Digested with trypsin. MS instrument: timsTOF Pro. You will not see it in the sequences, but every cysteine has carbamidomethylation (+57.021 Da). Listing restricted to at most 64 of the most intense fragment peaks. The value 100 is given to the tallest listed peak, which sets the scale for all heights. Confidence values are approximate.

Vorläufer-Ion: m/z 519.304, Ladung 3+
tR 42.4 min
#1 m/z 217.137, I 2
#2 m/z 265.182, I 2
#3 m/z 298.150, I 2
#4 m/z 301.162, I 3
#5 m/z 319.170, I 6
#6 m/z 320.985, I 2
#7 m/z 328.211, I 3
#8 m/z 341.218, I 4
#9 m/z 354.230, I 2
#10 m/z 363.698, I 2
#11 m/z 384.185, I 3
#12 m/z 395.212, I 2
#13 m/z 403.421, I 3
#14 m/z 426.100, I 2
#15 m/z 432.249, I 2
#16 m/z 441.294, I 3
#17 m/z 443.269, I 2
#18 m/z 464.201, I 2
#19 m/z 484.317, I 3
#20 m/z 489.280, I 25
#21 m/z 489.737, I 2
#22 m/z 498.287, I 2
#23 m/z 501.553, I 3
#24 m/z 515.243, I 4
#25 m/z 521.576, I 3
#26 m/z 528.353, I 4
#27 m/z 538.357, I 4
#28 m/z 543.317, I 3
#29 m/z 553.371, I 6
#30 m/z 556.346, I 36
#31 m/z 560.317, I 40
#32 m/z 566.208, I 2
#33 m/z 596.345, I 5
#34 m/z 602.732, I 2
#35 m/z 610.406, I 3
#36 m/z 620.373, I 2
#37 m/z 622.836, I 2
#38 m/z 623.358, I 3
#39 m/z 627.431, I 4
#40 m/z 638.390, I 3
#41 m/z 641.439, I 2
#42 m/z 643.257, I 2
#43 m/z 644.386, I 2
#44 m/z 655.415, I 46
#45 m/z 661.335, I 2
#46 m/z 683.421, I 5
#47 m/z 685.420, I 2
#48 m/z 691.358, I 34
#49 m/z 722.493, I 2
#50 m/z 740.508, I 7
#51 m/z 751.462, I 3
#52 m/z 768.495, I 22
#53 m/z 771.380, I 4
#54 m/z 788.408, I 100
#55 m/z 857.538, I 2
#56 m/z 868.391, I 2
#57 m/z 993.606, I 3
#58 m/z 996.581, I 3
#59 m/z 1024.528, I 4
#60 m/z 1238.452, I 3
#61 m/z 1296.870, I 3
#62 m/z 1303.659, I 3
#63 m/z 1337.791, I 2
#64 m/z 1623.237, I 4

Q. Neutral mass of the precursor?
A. Using (m/z − 1.00728) × 3, the mass is 1554.890 Da.

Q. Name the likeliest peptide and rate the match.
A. SKINIVIPMAGLGSR, 99%

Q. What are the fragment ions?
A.
301.162 y_3-H2O
319.170 y_3
328.211 b_6 2+
341.218 internal INI
443.269 b_4
489.280 y_5
528.353 a_5
556.346 b_5
560.317 y_6
638.390 b_6-NH3
655.415 b_6
691.358 y_7
740.508 a_7
751.462 b_7-NH3
768.495 b_7
771.380 y_8-NH3
788.408 y_8
996.581 b_9

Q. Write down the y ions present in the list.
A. y3, y5, y6, y7 and y8.